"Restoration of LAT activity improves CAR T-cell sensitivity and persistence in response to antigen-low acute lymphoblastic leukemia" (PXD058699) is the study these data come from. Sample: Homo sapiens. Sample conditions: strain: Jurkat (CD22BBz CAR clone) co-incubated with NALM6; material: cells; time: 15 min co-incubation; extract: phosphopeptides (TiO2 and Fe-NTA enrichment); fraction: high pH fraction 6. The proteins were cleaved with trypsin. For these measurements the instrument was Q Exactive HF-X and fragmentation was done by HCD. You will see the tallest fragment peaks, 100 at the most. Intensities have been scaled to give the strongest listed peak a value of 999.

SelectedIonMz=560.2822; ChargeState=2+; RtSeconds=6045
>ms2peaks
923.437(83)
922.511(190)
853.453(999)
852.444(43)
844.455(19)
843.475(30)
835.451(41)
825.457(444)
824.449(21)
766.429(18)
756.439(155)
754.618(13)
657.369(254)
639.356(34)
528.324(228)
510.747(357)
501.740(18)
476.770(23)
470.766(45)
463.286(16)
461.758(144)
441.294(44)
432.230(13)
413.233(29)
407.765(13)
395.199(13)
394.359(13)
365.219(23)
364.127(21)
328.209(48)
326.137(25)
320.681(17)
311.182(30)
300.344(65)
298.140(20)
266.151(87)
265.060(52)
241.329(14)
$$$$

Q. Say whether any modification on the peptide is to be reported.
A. Yes; phosphorylation on S3 and a heavy SILAC label on R9.

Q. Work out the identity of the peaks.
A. 825.457 (y(7)-H3PO4), 510.747 (y(8)++), 657.369 (y(5)), 528.324 (y(4)), 922.511 (y(8)-H3PO4), 756.439 (y(6)), 461.758 (y(8)-H3PO4++), 266.151 (b(3)-H3PO4), 923.437 (y(7)), 265.060 (internal-PS[Phospho]), 328.209 (y(2)), 441.294 (y(3)), 639.356 (y(5)-H2O), 311.182 (y(2)-NH3), 413.233 (y(7)-H3PO4++), 365.219 (b(4)-H3PO4), 364.127 (b(3)), 501.740 (y(8)-H2O++)

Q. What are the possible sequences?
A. VPS[Phospho]VESLFR[Label:13C(6)] 0.99